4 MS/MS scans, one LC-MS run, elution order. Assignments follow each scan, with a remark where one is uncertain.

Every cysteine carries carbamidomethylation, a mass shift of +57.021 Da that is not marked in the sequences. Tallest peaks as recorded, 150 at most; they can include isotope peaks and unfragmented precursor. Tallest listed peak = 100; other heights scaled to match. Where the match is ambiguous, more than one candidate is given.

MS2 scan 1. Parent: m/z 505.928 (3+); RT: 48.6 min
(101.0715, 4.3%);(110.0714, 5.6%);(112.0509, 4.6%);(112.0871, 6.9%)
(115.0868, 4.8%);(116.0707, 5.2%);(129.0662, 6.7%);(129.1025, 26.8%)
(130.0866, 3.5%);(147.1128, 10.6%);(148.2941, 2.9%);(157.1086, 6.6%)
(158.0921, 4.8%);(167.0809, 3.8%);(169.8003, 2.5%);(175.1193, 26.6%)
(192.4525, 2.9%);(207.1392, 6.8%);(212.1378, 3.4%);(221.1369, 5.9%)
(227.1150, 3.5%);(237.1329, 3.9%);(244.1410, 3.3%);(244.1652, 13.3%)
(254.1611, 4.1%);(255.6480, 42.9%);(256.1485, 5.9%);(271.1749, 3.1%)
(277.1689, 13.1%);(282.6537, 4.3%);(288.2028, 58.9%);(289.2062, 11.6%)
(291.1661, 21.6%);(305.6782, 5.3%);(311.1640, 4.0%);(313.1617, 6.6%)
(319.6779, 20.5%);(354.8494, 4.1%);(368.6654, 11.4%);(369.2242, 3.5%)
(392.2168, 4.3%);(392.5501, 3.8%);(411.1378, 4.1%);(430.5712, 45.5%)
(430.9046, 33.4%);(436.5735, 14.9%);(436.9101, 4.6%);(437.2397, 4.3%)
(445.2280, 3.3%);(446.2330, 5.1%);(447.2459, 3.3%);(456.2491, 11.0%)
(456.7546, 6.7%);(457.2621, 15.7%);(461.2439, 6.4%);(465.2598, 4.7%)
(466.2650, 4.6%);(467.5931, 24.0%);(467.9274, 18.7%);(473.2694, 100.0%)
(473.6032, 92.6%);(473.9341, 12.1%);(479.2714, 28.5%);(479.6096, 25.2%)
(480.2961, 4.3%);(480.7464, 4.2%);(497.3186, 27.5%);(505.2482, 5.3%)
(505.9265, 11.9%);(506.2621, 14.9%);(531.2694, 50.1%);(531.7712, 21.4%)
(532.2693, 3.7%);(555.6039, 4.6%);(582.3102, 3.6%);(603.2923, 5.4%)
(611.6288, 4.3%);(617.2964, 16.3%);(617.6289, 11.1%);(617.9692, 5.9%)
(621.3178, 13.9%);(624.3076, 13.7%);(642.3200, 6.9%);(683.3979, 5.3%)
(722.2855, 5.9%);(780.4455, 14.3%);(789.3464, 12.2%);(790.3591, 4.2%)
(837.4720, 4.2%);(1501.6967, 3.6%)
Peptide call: RRQS[Phospho]AGPWPRPK (99%)
Calculated mass: 1514.7620 Da; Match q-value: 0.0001
Annotated peaks: {"147.1128": "y1+", "244.1652": "y2+", "497.3186": "y4+", "683.3979": "y5+", "780.4455": "y6+", "837.4720": "y7+", "157.1086": "b2++", "221.1369": "b3++", "368.6654": "b6++", "129.1025": "y1-H2O+", "130.0866": "y1-NH3+", "480.2961": "y4-NH3+", "255.6480": "b4-H3PO4++", "291.1661": "b5-H3PO4++", "319.6779": "b6-H3PO4++", "461.2439": "b8-H3PO4++", "473.2694": "parent-H3PO4+++", "505.9265": "parent+++", "101.0715": "imm(Q)", "112.0871": "imm(R-NH3)", "256.1485": "b4-H3PO4++ isotope", "473.6032": "parent-H3PO4+++ isotope", "473.9341": "parent-H3PO4+++ 2nd isotope", "506.2621": "parent+++ isotope"}

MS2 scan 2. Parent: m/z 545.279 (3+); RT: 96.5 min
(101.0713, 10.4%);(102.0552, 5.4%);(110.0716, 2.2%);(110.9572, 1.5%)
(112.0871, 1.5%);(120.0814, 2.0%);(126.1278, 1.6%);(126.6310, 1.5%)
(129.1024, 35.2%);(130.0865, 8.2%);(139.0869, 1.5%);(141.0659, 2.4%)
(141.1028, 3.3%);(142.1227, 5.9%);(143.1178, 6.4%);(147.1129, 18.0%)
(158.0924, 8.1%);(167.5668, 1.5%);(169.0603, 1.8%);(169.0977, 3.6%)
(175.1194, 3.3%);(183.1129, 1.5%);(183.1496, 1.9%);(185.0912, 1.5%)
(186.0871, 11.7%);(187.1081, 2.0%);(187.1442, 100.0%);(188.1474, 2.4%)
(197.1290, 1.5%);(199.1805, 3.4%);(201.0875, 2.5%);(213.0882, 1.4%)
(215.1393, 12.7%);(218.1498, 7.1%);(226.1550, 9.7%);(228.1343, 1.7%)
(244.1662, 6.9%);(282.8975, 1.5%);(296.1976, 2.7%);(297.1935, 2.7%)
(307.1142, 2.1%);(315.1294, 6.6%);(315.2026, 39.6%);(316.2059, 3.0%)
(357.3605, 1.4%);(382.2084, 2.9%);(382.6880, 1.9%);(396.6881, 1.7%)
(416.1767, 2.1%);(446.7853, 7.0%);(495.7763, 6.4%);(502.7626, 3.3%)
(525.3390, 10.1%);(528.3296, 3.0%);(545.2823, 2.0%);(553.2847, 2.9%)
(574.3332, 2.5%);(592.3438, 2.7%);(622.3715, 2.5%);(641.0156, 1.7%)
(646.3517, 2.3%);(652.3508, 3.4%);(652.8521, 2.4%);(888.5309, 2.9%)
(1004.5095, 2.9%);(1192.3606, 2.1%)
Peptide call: TLNAETPKSS[Phospho]PLPAK (80%); alternatively TLNAETPKS[Phospho]SPLPAK (15%)
Annotated peaks, taking the likeliest candidate: {"147.1129": "y1+", "218.1498": "y2+", "315.2026": "y3+", "525.3390": "y5+", "1004.5095": "y9+", "502.7626": "y9++", "553.2847": "y10++", "215.1393": "b2+", "129.1024": "y1-H2O+", "130.0865": "y1-NH3+", "297.1935": "y3-H2O+", "197.1290": "b2-H2O+", "382.2084": "b4-H2O+", "187.1442": "a2+", "141.1028": "internal-PA-CO", "158.0924": "internal-NA-CO", "169.0977": "internal-PA", "186.0871": "internal-NA", "201.0875": "internal-AE", "226.1550": "internal-PK", "228.1343": "internal-LN", "315.1294": "internal-NAE", "416.1767": "internal-NAET", "102.0552": "imm(E)", "188.1474": "a2+ isotope", "316.2059": "y3+ isotope"}

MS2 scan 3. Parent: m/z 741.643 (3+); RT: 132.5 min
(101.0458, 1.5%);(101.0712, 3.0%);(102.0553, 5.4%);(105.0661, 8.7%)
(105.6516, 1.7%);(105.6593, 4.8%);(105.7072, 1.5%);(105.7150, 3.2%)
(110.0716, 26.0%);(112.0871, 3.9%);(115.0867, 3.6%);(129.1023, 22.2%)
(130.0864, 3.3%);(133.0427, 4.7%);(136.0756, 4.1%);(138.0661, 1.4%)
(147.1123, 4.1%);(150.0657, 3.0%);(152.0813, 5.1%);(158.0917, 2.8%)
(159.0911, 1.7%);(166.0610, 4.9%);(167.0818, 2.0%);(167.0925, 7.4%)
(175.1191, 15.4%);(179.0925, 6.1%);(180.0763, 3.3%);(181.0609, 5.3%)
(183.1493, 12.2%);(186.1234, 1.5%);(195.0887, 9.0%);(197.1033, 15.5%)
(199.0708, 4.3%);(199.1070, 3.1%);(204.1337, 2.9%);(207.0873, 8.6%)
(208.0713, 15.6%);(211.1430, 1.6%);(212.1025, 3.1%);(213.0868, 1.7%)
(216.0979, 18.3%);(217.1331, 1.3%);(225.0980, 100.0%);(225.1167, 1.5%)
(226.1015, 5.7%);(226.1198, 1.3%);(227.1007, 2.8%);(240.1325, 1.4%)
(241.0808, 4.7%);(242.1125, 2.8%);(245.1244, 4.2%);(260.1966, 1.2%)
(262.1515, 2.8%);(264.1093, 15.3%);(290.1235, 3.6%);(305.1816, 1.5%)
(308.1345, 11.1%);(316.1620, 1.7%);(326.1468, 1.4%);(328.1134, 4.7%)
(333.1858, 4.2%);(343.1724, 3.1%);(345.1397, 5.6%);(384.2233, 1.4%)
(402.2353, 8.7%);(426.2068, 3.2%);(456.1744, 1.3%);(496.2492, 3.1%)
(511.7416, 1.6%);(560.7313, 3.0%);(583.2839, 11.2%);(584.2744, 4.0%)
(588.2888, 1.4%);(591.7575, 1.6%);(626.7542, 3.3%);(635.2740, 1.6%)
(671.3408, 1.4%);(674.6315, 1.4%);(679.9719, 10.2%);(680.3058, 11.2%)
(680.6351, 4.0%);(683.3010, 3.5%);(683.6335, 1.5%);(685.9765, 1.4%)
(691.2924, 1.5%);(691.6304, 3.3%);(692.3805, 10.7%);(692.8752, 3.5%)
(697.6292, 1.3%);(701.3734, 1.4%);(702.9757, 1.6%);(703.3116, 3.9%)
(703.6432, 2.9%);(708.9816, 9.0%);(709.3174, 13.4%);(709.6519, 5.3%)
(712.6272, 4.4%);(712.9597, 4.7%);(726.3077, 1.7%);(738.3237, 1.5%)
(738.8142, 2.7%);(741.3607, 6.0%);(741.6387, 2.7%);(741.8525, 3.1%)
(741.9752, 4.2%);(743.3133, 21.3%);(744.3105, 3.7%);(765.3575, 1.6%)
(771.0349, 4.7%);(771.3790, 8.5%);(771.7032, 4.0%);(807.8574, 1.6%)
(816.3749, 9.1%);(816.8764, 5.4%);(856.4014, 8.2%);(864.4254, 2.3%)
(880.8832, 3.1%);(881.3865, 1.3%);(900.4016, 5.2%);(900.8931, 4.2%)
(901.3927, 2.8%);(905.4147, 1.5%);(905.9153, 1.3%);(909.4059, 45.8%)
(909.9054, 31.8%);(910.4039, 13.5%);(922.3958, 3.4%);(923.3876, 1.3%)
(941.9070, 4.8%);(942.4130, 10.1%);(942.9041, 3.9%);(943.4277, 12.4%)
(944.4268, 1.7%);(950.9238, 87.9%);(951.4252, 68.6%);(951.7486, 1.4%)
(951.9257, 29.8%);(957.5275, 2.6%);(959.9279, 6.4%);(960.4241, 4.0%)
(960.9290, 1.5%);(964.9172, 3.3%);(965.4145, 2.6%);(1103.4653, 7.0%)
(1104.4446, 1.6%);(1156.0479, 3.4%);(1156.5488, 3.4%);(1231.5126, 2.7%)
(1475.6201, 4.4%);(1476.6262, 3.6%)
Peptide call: SHT[Phospho]GERPFQCSLCSYASR (99%)
Calculated mass: 2221.9034 Da; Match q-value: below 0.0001
Annotated peaks: {"175.1191": "y1+", "262.1515": "y2+", "333.1858": "y3+", "496.2492": "y4+", "583.2839": "y5+", "743.3133": "y6+", "856.4014": "y7+", "943.4277": "y8+", "1103.4653": "y9+", "1231.5126": "y10+", "1475.6201": "y12+", "738.3237": "y12++", "816.3749": "y13++", "880.8832": "y14++", "909.4059": "y15++", "712.6272": "y17+++", "225.0980": "b2+", "560.7313": "b9++", "158.0917": "y1-NH3+", "245.1244": "y2-NH3+", "316.1620": "y3-NH3+", "807.8574": "y13-NH3++", "900.4016": "y15-H2O++", "950.9238": "y16-H3PO4++", "207.0873": "b2-H2O+", "308.1345": "b3-H3PO4+", "511.7416": "b9-H3PO4++", "591.7575": "b10-H3PO4++", "635.2740": "b11-H3PO4++", "197.1033": "a2+", "708.9816": "parent-H3PO4+++", "741.6387": "parent+++", "343.1724": "internal-GER", "101.0712": "imm(Q)", "102.0553": "imm(E)", "110.0716": "imm(H)", "112.0871": "imm(R-NH3)", "133.0427": "imm(C(cam))", "136.0756": "imm(Y)", "226.1015": "b2+ isotope", "709.3174": "parent-H3PO4+++ isotope", "709.6519": "parent-H3PO4+++ 2nd isotope", "712.9597": "y17+++ isotope", "741.9752": "parent+++ isotope", "744.3105": "y6+ isotope", "816.8764": "y13++ isotope", "881.3865": "y14++ isotope", "909.9054": "y15++ isotope", "910.4039": "y15++ 2nd isotope", "944.4268": "y8+ isotope", "951.4252": "y16-H3PO4++ isotope", "951.9257": "y16-H3PO4++ 2nd isotope", "1476.6262": "y12+ isotope"}

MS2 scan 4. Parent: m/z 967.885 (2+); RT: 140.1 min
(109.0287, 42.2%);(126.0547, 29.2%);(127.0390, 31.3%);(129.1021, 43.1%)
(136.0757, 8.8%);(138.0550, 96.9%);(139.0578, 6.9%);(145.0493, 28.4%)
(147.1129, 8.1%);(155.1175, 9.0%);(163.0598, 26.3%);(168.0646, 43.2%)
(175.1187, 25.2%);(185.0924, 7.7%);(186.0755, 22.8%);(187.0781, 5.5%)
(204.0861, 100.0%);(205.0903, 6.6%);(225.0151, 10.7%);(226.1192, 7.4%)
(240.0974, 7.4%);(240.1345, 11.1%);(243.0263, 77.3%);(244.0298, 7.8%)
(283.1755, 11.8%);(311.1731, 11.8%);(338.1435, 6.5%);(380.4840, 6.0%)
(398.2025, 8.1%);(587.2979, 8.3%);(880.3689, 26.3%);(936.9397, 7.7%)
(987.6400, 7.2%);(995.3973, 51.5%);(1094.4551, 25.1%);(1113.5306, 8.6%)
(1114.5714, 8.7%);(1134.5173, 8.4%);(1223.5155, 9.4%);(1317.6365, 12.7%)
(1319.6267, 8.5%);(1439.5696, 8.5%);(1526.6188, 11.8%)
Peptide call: AGS[Phospho]ISSEEVDGSQGNMMR (55%); alternatively AGSIS[Phospho]SEEVDGSQGNMMR (30%)
Annotated peaks, taking the likeliest candidate: {"175.1187": "y1+", "880.3689": "y8+", "995.3973": "y9+", "1094.4551": "y10+", "1223.5155": "y11+", "1439.5696": "y13+", "1526.6188": "y14+", "311.1731": "b4-H3PO4+", "398.2025": "b5-H3PO4+"}

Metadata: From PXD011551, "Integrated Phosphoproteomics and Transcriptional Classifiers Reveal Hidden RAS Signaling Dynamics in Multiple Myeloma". Organism of origin: Homo sapiens. Phosphoproteomics of human multiple myeloma cell lines to study RAS-related signaling. Here two lines, MM.1S and AMO-1, are profiled in three biological replicates each, label-free. The sample: health: multiple myeloma; strain: AMO-1; extract: phosphopeptide enrichment (Fe3+-IMAC). The digest was prepared with trypsin. Mass spectrometer: Q Exactive Plus. Fragmentation method: HCD.